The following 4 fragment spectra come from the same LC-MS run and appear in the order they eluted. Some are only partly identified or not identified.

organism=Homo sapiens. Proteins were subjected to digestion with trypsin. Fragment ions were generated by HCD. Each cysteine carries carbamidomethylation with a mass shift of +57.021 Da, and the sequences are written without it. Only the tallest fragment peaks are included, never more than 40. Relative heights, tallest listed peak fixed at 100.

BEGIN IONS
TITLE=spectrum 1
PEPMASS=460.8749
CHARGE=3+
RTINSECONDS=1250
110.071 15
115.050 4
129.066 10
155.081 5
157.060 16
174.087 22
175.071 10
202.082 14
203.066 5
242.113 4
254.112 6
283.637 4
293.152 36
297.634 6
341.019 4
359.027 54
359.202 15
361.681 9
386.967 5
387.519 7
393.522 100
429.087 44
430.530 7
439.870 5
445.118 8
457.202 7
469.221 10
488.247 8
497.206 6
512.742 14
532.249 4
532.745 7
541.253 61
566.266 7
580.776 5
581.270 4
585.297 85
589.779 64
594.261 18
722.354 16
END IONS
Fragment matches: imm. H 110.071, int PG 155.081, a2 175.071, b2 203.066, int SPG 242.113, y5^2 293.152, y3 359.202, y6^2 361.681, y11^3 393.522, int PGSSQ 457.202, y8^2 469.221, y4 488.247, y9^2 512.742, y10-H2O^2 532.249, y10-NH3^2 532.745, y10^2 541.253, y11-H2O^2 580.776, y11-NH3^2 581.270, y5 585.297, y11^2 589.779, int PGSSQH 594.261, y6 722.354
Peptide: N[Deamidated]SPGSSQHPESPR, 0.95
Chemical formula: C55H85N19O23
Precursor mass error: -2.7 ppm
Explained intensity: 69%
Cleavages seen: 8 of 12

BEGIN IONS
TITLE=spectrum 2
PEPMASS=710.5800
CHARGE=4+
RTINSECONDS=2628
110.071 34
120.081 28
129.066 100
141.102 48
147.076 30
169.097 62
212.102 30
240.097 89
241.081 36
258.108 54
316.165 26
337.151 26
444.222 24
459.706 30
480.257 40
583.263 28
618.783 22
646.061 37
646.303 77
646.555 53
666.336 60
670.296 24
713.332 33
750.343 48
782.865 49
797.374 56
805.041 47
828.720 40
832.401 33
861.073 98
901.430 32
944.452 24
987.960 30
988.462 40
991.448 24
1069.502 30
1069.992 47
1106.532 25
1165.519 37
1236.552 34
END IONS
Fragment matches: imm. H 110.071, imm. F 120.081, int PA-CO 141.102, int PA 169.097, b2-H2O 240.097, b2-NH3 241.081, b2 258.108, int PAF 316.165, b3-H2O 337.151, int QPAF 444.222, y4 480.257, y10^2 583.263, y11^2 618.783, y5 666.336, y19^3 713.332, y14^2 782.865, y6 797.374, y21^3 805.041, y22^3 828.720, y15^2 832.401, y23^3 861.073, y17^2 944.452, y18^2 987.960, y18^2 iso1 988.462, y8 991.448, y19^2 1069.502, y10 1165.519, y11 1236.552
Peptide: EQPAFQYSSHVSLQASSGHMWGTFR at M+1, 0.90
Chemical formula: C126H180N36O38S
Explained intensity: 68%
Cleavages seen: 14 of 24

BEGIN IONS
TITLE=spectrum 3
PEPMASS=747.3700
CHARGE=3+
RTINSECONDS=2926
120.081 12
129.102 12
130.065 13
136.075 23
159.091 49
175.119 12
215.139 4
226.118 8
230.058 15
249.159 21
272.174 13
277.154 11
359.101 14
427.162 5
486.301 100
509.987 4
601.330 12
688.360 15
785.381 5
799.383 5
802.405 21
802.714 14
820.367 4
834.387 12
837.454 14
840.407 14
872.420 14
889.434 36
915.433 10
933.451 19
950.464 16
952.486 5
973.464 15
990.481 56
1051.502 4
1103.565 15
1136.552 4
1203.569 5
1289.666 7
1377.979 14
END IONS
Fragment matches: imm. F 120.081, imm. Y 136.075, imm. W 159.091, y1 175.119, int IT 215.139, a2 249.159, b2 277.154, y4 486.301, y5 601.330, y6 688.360, y7-NH3 785.381, y7 802.405, y8 889.434, b9-NH3 933.451, b9 950.464, y9 990.481, y10 1103.565, b10 1136.552
Peptide: IYANNFAGVWITSNSDPTIR at M+1, 0.65 or IYAN[Deamidated]NFAGVWITSNSDPTIR, 0.10 or IYANN[Deamidated]FAGVWITSNSDPTIR, 0.10

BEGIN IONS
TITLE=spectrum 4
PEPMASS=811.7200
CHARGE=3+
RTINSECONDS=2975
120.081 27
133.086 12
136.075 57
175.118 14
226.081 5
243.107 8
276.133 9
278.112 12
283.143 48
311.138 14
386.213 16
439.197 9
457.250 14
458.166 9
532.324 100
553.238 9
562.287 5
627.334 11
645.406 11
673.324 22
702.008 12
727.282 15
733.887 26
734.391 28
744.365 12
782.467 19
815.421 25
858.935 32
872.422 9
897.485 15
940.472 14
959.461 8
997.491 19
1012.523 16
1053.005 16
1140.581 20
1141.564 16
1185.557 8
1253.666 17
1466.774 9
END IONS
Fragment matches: imm. F 120.081, imm. Y 136.075, y1 175.118, int QN 243.107, int FQ 276.133, int NY 278.112, a2 283.143, b2 311.138, b3 439.197, y4 532.324, b4 553.238, y10^2 627.334, y5 645.406, y13^2 733.887, y13^2 iso1 734.391, y6 782.467, y14^2 815.421, y15^2 858.935, y7 897.485, y16^2 940.472, y17^2 997.491, y8 1012.523, y18-NH3^2 1053.005, y9 1140.581, y10 1253.666, y13 1466.774
Peptide: YFQNYSYGGVIQDDHIPFLR at M+1, 0.85
Chemical formula: C114H158N28O32
Explained intensity: 78%
Cleavages seen: 14 of 19